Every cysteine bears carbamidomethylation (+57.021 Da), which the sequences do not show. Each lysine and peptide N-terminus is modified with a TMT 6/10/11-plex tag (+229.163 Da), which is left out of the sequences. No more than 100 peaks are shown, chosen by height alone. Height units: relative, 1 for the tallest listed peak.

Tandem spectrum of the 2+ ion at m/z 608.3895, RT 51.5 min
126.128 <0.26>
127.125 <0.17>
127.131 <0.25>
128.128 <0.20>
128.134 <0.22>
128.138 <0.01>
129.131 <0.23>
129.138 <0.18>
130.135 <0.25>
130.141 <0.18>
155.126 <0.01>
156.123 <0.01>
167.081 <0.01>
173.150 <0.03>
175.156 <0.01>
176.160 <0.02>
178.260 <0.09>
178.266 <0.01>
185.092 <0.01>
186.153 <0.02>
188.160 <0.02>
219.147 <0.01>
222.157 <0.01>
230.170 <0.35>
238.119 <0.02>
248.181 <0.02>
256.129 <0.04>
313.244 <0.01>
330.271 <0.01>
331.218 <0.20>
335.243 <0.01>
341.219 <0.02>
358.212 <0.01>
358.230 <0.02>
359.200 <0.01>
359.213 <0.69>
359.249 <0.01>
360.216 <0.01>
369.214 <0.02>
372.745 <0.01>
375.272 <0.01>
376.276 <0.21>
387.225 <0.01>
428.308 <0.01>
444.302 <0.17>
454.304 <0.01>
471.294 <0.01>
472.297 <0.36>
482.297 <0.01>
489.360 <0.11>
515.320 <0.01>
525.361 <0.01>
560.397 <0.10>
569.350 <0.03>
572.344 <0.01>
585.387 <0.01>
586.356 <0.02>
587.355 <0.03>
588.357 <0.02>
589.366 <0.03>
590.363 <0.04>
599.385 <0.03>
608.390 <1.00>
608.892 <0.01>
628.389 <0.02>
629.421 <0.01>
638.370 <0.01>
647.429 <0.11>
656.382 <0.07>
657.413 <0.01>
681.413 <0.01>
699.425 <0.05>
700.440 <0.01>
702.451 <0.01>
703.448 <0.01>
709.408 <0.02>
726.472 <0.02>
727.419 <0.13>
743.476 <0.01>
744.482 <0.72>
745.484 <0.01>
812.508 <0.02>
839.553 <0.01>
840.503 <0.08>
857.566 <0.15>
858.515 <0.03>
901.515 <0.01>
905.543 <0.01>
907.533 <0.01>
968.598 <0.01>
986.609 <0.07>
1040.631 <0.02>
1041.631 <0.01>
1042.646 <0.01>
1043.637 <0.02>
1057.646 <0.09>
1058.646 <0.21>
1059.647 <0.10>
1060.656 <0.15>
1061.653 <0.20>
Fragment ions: tag reporter 126.128; tag reporter 127.125; tag reporter 127.131; tag reporter 128.128; tag reporter 128.134; tag reporter 128.138; tag reporter 129.131; tag reporter 129.138; tag reporter 130.135; tag reporter 130.141; internal PS-H2O 167.081; internal PS 185.092; cleaved tag 230.170; internal PSA-H2O 238.119; internal PSA 256.129; a1 331.218; b1 359.213; y1-NH3 359.249; b1+i 360.216; internal LPSA 369.214; y5²⁺ 372.745; y1 376.276; a2 444.302; b2 472.297; y2 489.360; y3 560.397; b3 569.350; precursor-H2O²⁺ 599.385; precursor²⁺ 608.390; precursor²⁺+i 608.892; a4 628.389; y4-H2O 629.421; b4-H2O 638.370; y4 647.429; b4 656.382; a5 699.425; b5-H2O 709.408; y5-H2O 726.472; b5 727.419; y5 744.482; y5+i 745.484; a6 812.508; y6-H2O 839.553; b6 840.503; y6 857.566
First choice: ELPSALK (confidence 98%)
Precursor mass error: +0.4 ppm
Share of listed intensity explained: 82%
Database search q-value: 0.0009
Neutral mass: 1214.764 Da
Residues the ladder does not order: none

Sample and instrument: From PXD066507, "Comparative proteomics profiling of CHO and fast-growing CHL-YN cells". The analysed material came from Cricetulus griseus. Experimental condition: tmt channels: CHO-K1-IgG cells, CHL-YN-IgG cells, lung tissue (triplicates); fraction: 12. The protease used was trypsin. Instrument used: Orbitrap Fusion Lumos. Fragmentation used: HCD.